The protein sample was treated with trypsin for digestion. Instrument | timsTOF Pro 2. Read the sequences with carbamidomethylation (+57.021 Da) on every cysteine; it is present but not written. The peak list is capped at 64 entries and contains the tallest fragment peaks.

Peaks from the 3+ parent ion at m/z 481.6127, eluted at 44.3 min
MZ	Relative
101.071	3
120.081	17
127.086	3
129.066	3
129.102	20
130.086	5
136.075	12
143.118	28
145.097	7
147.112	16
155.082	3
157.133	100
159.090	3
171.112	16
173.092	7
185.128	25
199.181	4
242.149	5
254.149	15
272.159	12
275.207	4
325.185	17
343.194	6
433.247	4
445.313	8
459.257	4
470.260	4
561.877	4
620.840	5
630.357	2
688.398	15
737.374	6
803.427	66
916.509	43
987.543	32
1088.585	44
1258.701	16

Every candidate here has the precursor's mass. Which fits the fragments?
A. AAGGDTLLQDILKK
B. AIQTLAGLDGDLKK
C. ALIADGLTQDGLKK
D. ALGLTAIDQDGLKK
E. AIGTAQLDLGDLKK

D (ALGLTAIDQDGLKK).

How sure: 99%
Peak identities:
147.112	y1
275.207	y2
445.313	y4
688.398	y6
803.427	y7
916.509	y8
987.543	y9
1088.585	y10
1258.701	y12
185.128	b2
242.149	b3
129.102	y1-H2O
130.086	y1-NH3
272.159	y5-NH3++
157.133	a2
143.118	LG-CO internal
145.097	TA-CO internal
155.082	TA-H2O internal
171.112	LG internal
173.092	TA internal
343.194	GLTA internal
101.071	imm Q